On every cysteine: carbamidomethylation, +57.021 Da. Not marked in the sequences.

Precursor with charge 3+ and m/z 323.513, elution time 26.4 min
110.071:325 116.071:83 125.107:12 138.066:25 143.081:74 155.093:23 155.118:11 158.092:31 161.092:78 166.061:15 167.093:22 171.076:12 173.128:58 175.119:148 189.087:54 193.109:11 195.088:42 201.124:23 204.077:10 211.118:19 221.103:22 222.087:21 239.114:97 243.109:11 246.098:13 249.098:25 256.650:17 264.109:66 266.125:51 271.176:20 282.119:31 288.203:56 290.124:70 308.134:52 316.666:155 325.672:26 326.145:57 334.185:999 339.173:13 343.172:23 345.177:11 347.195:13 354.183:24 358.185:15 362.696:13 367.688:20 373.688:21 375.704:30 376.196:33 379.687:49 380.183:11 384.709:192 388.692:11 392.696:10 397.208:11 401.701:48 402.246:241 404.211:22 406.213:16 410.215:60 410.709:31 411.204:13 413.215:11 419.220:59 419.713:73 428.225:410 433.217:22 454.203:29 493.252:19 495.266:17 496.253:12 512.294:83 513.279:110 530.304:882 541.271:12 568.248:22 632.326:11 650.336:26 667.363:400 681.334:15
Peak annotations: 110.071: imm H | 158.092: y1-NH3 | 161.092: internal-ST-CO | 171.076: internal-ST-H2O | 173.128: a2 | 175.119: y1 | 189.087: internal-ST | 201.124: b2 | 211.118: internal-TH-CO | 221.103: internal-TH-H2O | 239.114: internal-TH | 243.109: internal-QN | 266.125: internal-HQ | 271.176: y2-NH3 | 288.203: y2 | 308.134: internal-STH-H2O | 325.672: y5-NH3(2+) | 326.145: internal-STH | 334.185: y5(2+) | 375.704: y6-H2O(2+) | 376.196: y6-NH3(2+) | 384.709: y6(2+) | 402.246: y3 | 419.220: y7-H2O(2+) | 419.713: y7-NH3(2+) | 428.225: y7(2+) | 454.203: internal-STHQ | 493.252: internal-HQNI | 512.294: y4-H2O | 513.279: y4-NH3 | 530.304: y4 | 650.336: y5-NH3 | 667.363: y5 | 681.334: b6
Best candidate: LSTHQNIR, 99%
Elemental formula: C40H69N15O13 | Calculated mass: 967.5199 Da | Matched intensity: 79% | Cleavages seen: 7 of 7 | Protein match: Malonate--CoA ligase ACSF3, mitochondrial (ACSF3, Q4G176) | Position in protein: 213-220 | Order not fixed by the main ion series: none

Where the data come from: Species of origin: Homo sapiens. Ions fragmented via HCD.